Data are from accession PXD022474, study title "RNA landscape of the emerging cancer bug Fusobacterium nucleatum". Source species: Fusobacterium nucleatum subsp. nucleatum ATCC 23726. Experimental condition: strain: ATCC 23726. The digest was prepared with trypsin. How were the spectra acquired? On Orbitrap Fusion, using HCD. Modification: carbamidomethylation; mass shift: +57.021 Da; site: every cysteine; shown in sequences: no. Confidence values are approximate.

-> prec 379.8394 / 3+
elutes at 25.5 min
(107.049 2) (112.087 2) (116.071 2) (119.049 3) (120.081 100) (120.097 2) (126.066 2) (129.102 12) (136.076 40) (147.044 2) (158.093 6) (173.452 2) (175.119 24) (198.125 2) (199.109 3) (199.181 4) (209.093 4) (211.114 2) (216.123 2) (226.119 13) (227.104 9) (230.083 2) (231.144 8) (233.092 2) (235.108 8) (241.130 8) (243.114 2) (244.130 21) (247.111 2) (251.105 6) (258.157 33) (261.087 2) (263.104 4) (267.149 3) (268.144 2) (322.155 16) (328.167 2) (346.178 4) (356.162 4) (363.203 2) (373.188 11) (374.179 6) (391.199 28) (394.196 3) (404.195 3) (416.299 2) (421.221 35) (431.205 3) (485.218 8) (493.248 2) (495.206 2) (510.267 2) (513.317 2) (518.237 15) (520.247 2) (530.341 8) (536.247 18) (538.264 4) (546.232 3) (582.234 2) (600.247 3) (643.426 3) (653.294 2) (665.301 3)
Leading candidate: KDFFDYM[Oxidation]R (99%)
Formula: C52H72N12O15S | Precursor error: +0.3 ppm | Bonds covered: 6 of 7 | Protein: UDP-4-keto-6-deoxy-N-acetylglucosamine 4-aminotransferase (pseC, D5RFF7) | Location: 323-330 | Precursor neutral mass: 1136.496 Da | Order not fixed by the main ion series: K1-D2
Interpreted peaks:
- 112.087: R-NH3 immonium
- 120.081: F immonium
- 136.076: Y immonium
- 158.093: y(1)-NH3
- 175.119: y(1)
- 211.114: y(3)-CH4SO^2+
- 226.119: b(2)-H2O
- 227.104: b(2)-NH3
- 235.108: DF-CO internal
- 243.114: y(3)^2+
- 244.130: b(2)
- 258.157: y(2)-CH4SO
- 263.104: DF internal
- 322.155: y(2)
- 363.203: a(3)
- 373.188: b(3)-H2O
- 391.199: b(3)
- 421.221: y(3)-CH4SO
- 485.218: y(3)
- 536.247: y(4)-CH4SO
- 538.264: b(4)
- 582.234: y(4)-H2O
- 600.247: y(4)
- 653.294: b(5)